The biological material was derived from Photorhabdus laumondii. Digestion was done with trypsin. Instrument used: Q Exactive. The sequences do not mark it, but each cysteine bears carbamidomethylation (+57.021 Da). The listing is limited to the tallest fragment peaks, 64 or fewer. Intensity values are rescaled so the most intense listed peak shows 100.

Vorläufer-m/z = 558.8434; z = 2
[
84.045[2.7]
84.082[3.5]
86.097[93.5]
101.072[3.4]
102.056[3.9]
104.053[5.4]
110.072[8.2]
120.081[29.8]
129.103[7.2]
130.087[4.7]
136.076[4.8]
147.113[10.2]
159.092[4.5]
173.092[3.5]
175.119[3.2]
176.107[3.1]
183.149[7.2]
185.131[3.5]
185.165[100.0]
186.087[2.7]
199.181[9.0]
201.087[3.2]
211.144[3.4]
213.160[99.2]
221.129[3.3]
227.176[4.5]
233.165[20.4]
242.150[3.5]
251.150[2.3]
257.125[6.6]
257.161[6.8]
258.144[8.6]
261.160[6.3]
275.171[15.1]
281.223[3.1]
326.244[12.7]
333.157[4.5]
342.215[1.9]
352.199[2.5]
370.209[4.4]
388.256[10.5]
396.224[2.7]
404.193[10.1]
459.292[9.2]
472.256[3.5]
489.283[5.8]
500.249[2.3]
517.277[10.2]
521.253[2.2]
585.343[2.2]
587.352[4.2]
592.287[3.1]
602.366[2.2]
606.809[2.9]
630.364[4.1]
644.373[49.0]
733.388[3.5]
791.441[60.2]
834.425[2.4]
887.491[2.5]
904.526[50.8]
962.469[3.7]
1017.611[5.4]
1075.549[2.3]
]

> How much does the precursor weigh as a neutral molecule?
A neutral mass of 1115.672 Da follows from (m/z − 1.00728) × 2.

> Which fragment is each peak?
147.113 y1 +K, 275.171 y2 +Q, 388.256 y3 +I, 459.292 y4 +A, 587.352 y5 +Q, 644.373 y6 +G, 791.441 y7 +F, 396.224 y7(2+), 904.526 y8 +L, 1017.611 y9 +L, 213.160 b2 +VL, 326.244 b3 +L, 129.103 y1-H2O, 130.087 y1-NH3, 257.161 y2-H2O, 258.144 y2-NH3, 887.491 y8-NH3, 185.165 a2, 185.131 int AI, 186.087 int GQ, 199.181 int LL-CO, 227.176 int LL, 233.165 int LF-CO, 242.150 int IQ, 257.125 int GQA, 261.160 int LF, 333.157 int FGQ, 370.209 int GQAI, 404.193 int FGQA, 84.045 immonium Q-NH3, 84.082 immonium K-NH3, 86.097 immonium L/I, 101.072 immonium Q, 120.081 immonium F

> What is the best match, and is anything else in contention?
VLLFGQAIQK 99%

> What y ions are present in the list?
y1, y2, y3, y4, y5, y6, y7, y8 and y9.